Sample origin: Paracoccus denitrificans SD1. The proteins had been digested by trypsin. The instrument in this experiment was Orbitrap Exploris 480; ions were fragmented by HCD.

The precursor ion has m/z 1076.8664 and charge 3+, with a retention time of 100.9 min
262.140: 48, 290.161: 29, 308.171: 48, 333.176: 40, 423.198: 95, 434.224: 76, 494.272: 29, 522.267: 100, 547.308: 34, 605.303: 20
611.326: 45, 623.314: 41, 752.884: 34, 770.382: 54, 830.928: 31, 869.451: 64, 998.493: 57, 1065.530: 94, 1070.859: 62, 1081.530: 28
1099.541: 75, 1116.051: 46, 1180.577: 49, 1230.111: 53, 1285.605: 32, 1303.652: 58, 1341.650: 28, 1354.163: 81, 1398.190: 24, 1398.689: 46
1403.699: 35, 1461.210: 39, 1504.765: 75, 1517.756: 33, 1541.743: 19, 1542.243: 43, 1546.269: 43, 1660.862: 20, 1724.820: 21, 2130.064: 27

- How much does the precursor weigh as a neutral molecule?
  It is 3227.577 Da, since (m/z − 1.00728) × 3 gives that value.

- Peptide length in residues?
  29 residues.

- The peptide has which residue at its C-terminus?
  Lysine, symbol K.

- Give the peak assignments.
  m/z 262.140: y2
m/z 290.161: b3-H2O
m/z 308.171: b3
m/z 333.176: y3
m/z 423.198: b4
m/z 434.224: y4
m/z 494.272: a5
m/z 522.267: b5
m/z 547.308: y5
m/z 605.303: b6-H2O
m/z 611.326: y10^2
m/z 623.314: b6
m/z 752.884: y13^2
m/z 770.382: b7
m/z 830.928: y15^2
m/z 869.451: b8
m/z 998.493: b9
m/z 1070.859: p-H2O^3
m/z 1081.530: b10-H2O
m/z 1099.541: b10
m/z 1116.051: y20^2
m/z 1180.577: y21^2
m/z 1230.111: y22^2
m/z 1303.652: y23^2
m/z 1341.650: b24^2
m/z 1354.163: y24^2
m/z 1398.190: b25^2
m/z 1398.689: b25^2 isotope
m/z 1403.699: y25^2
m/z 1461.210: y26^2
m/z 1504.765: y13
m/z 1517.756: y27^2
m/z 1541.743: b28^2
m/z 1542.243: b28^2 isotope
m/z 1546.269: y28^2
m/z 1660.862: y15
m/z 1724.820: b16
m/z 2130.064: y19

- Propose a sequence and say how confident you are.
  - HGLDVTFVETPWGEGVPADRFEEILTADK (0.98)

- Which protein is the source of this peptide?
  L-aspartate--glyoxylate aminotransferase (bhcA, A1B8Z3), residues 101 to 129.